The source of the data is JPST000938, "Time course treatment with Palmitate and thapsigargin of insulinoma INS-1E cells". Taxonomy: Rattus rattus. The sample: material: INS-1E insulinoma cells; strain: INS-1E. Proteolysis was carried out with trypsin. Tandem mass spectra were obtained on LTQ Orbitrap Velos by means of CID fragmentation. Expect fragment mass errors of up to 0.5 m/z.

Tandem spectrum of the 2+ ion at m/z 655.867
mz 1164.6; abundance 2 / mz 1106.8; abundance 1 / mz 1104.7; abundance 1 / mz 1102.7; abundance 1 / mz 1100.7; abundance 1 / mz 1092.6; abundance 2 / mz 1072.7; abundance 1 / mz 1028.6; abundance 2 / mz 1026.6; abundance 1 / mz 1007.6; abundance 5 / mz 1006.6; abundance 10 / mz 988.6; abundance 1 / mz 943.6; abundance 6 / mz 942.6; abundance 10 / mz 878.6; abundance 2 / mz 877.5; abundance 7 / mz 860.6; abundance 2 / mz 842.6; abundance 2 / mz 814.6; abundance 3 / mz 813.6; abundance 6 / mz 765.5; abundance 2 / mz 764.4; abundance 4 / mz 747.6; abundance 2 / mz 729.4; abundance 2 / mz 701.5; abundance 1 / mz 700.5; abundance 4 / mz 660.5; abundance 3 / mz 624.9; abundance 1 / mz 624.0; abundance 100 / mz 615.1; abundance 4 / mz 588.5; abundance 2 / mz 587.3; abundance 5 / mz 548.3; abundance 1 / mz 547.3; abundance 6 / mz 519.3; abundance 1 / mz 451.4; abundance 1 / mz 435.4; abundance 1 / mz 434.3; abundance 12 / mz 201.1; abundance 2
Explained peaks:
- 764.4: y6
- 877.5: y7 +I
- 434.3: b1 +(+304.21)-E
- 660.5: b3 +II
- 1007.6: b6 +SLM(+15.99)
- 729.4: b4-H2O
- 435.4: b1 isotope
- 765.5: y6 isotope
- 878.6: y7 isotope
Peptide candidates:
- (+304.21)-EIISLM(+15.99)ER | firm
Mods: an iTRAQ 8-plex tag on the N-terminus and oxidation on M6; Monoisotopic mass: 1309.7218 Da; Backbone bonds with an ion: 4 of 7; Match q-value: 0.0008; Protein: Receptor-interacting serine/threonine-protein kinase 1 (Ripk1, A6J7H3); Residues: 259-266; Residues the ladder does not order: S4-M6, E7-R8